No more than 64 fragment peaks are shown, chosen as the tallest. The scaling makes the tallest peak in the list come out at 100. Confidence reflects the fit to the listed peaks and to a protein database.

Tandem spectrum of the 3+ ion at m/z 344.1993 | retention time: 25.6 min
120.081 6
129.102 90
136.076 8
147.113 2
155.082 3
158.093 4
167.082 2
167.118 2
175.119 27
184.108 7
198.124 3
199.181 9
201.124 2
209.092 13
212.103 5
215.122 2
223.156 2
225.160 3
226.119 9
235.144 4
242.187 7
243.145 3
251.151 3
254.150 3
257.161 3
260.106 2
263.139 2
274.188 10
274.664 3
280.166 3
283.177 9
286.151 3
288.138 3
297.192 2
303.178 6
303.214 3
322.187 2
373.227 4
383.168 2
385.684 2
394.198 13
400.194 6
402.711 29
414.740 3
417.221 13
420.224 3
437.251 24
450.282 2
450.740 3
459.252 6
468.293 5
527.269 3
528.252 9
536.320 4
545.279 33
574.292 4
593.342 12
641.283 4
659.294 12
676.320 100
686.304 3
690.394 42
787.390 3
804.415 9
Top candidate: LLKMQNQR, high, 99%
PTMs: none; Molecular formula: C43H79N15O12S; From protein: Ferritin light chain (FTL, P02792); Location: 66-73
Fragment matches:
- 175.119: y1
- 303.178: y2
- 417.221: y3
- 545.279: y4
- 676.320: y5
- 804.415: y6
- 402.711: y6++
- 459.252: y7++
- 158.093: y1-NH3
- 286.151: y2-NH3
- 400.194: y3-NH3
- 527.269: y4-H2O
- 528.252: y4-NH3
- 659.294: y5-NH3
- 787.390: y6-NH3
- 394.198: y6-NH3++
- 450.740: y7-NH3++
- 235.144: b4-NH3++
- 420.224: b7-NH3++
- 199.181: a2
- 242.187: internal-LK
- 260.106: internal-MQ
- 373.227: internal-LKM

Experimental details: The sample was prepared from Homo sapiens. Protease: trypsin. Precursor fragmentation: HCD.